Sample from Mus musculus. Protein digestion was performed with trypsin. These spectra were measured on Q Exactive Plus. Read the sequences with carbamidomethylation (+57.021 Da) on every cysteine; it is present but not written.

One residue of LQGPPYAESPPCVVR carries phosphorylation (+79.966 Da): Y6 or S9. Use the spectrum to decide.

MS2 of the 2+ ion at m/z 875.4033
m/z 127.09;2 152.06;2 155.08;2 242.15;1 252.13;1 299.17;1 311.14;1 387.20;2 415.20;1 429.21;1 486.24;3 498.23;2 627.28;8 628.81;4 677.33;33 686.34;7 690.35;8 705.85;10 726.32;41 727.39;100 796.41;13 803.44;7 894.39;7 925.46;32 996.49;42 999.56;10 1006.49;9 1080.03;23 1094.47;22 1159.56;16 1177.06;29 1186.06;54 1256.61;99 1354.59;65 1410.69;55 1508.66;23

The residue carrying it is S9: LQGPPYAES(+79.97)PPCVVR. A modification at S9 accounts for y7 at 894.39 and y9 at 1094.47, whereas one at Y6 does not.

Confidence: high, 99%
Ion assignments: 127.09 -> int GP-CO, 155.08 -> int GP, 242.15 -> b2, 252.13 -> int GPP, 299.17 -> b3, 415.20 -> int GPPY, 429.21 -> int PPYA, 628.81 -> y11-H3PO4²⁺, 677.33 -> y12-H3PO4²⁺, 705.85 -> y13-H3PO4²⁺, 726.32 -> y12²⁺, 727.39 -> y6, 796.41 -> y7-H3PO4, 894.39 -> y7, 996.49 -> y9-H3PO4, 1094.47 -> y9, 1159.56 -> y10-H3PO4, 1256.61 -> y11-H3PO4, 1354.59 -> y11, 1410.69 -> y13-H3PO4, 1508.66 -> y13